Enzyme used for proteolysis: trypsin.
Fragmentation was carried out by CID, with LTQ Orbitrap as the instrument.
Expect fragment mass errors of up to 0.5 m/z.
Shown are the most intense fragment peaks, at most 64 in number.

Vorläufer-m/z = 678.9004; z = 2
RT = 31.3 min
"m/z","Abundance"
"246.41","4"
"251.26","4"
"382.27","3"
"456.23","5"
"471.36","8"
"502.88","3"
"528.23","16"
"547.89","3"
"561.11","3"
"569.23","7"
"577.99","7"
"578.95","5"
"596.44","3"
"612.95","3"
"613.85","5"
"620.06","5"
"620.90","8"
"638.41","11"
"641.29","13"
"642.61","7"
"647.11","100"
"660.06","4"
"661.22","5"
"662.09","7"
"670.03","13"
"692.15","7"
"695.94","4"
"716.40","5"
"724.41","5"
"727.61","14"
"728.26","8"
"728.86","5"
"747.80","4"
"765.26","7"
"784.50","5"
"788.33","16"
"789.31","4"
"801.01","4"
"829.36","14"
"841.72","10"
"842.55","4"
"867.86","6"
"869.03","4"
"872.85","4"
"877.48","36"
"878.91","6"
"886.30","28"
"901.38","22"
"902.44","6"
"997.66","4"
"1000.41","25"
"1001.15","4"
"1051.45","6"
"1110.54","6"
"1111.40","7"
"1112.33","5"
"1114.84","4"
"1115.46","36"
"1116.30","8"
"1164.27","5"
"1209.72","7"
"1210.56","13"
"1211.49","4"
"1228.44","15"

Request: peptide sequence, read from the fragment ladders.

Precursor (2+) at m/z 678.9004: neutral mass 1355.786 Da.

y ions in order from the C-terminus, measured from water plus a proton (19.018):
y? 528.23: +509.21 = an unassigned stretch
y? 641.29: +113.06 = L/I
y? 788.33: +147.04 = a gap consistent with F, or M(+15.99)
y? 901.38: +113.05 = L/I
y? 1000.41: +99.03 = V
y? 1115.46: +115.05 = D
y? 1228.44: +112.98 = L/I
The last y ion falls 128.35 short of MH+, which corresponds to K/Q

The b ladder begins at 1.007 (a proton) and is read from the N-terminus:
b? 456.23: +455.22 = an unassigned stretch
b? 569.23: +113.00 = L/I
b? 716.40: +147.17 = a gap consistent with F, or M(+15.99)
b? 829.36: +112.96 = L/I
b? 886.30: +56.94 = G
b? 1111.40: +225.10 = a gap that may be K/Q + P (this step gives no order)
b? 1210.56: +99.16 = V
Step from the last b ion to MH+ less water: 128.22 = K/Q

What the steps support is (K/Q)LDVL[147.17 Da]LG[225.10 Da]V(K/Q); they leave the rest open. Mass does not tell L from I, so L stands for either.

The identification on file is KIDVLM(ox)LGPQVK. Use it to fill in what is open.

147.17: M(ox), 147.035 by calculation
225.10: PQ, 225.111 by calculation
Whole peptide: calculated 1355.785 Da, measured 1355.786.

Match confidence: very strong
Interpreted peaks:
mz,ion
456.23,b4
528.23,y5
569.23,b5
641.29,y6
670.03,prec-H2O(2+)
716.40,b6
788.33,y7
789.31,y7 iso1
829.36,b7
886.30,b8
901.38,y8
902.44,y8 iso1
1000.41,y9
1111.40,b10
1112.33,b10 iso1
1115.46,y10
1116.30,y10 iso1
1210.56,b11
1228.44,y11